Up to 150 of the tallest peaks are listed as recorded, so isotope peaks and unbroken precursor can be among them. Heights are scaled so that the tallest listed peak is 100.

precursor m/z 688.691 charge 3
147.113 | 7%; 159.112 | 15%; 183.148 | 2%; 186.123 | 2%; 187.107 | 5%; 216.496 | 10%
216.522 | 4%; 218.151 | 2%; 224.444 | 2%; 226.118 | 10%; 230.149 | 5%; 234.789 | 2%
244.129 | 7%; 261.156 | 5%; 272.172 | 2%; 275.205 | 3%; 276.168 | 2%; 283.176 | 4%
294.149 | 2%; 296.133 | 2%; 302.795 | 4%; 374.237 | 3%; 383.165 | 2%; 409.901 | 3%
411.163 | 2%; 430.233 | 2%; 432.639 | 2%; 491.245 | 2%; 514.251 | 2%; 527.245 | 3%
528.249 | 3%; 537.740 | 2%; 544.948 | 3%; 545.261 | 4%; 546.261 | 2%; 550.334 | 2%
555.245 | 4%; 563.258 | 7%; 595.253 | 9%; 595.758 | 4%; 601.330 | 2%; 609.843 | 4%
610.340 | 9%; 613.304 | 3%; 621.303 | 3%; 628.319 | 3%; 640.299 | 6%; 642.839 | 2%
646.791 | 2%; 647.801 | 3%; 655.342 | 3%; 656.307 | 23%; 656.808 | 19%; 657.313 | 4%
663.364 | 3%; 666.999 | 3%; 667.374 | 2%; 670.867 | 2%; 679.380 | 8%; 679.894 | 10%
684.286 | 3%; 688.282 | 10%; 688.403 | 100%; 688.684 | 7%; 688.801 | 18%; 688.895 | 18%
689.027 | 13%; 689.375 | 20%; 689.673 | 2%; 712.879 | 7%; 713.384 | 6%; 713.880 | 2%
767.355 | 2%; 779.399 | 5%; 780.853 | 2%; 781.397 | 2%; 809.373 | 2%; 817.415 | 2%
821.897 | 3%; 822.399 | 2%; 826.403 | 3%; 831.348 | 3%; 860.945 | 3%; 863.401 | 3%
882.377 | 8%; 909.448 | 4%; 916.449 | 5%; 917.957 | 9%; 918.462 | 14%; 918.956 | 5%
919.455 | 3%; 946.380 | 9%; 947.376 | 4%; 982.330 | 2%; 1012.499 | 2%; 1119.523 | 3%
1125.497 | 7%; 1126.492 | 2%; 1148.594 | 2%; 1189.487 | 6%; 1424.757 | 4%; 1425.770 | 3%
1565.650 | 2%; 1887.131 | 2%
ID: TKDASHPLGLQHNDGAFKK, 0.90
Monoisotopic mass: 2063.0548 Da | Intensity explained: 19% | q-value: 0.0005 | Protein's organism: Mus musculus | Neutral mass: 2063.051 Da
Ions assigned: y1 at 147.113; y2 at 275.205; y5 at 550.334; y7 at 779.399; y8 at 916.449; y13 at 1424.757; y13(2+) at 712.879; y14(2+) at 781.397; y17(2+) at 917.957; b2 at 230.149; b6 at 640.299; b11 at 1148.594; b16(2+) at 821.897; y9-17(2+) at 514.251; y12-18(2+) at 655.342; y17-17(2+) at 909.448; precursor(3+) at 688.684; y13(2+) 13C at 713.384; y13(2+) 13C2 at 713.880; b16(2+) 13C at 822.399; y17(2+) 13C at 918.462; y17(2+) 13C2 at 918.956; y17(2+) 13C3 at 919.455; y13 13C at 1425.770

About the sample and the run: Sample organism: Mus musculus. Conditions of this sample: strain: NRAS-mutated mouse melanoma cells; material: cultured melanoma cells; medium: HAM F-12 with 10% fetal bovine serum; extract: anti-ARAF immunoprecipitation, on-bead tryptic digest. Proteolytic enzyme: trypsin. For these measurements the instrument was Q Exactive HF-X and fragmentation was done by HCD.